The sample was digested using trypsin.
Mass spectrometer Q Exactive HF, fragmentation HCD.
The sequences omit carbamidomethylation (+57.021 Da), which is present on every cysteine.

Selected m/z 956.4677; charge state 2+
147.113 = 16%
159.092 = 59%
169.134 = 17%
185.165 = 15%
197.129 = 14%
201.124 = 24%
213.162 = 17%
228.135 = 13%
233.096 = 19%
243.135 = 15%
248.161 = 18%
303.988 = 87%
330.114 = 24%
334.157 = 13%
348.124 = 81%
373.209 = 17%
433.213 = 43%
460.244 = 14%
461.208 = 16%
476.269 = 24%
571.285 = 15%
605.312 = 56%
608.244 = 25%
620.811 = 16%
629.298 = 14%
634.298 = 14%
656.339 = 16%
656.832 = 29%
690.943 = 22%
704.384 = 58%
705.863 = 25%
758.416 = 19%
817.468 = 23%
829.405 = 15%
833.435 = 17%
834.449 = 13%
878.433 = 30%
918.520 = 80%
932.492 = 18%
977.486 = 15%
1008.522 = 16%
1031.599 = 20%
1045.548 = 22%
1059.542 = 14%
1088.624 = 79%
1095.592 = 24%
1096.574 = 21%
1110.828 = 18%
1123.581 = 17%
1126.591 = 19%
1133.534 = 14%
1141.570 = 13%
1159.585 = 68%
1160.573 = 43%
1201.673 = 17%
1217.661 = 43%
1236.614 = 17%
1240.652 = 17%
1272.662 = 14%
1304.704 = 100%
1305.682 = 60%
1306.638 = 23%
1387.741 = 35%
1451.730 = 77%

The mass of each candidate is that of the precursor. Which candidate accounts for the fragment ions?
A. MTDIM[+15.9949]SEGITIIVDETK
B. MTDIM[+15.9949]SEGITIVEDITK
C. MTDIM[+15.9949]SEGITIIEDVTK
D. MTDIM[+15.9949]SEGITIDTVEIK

Answer: B

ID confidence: almost certain
Assignments: 147.113 -> y1; 185.165 -> internal-IV-CO; 213.162 -> internal-IV; 233.096 -> b2; 248.161 -> y2; 330.114 -> b3-H2O; 348.124 -> b3; 433.213 -> a4; 461.208 -> b4; 476.269 -> y4; 605.312 -> y5; 608.244 -> b5; 704.384 -> y6; 817.468 -> y7; 918.520 -> y8; 1031.599 -> y9; 1088.624 -> y10; 1217.661 -> y11; 1304.704 -> y12; 1387.741 -> y13-CH4SO; 1451.730 -> y13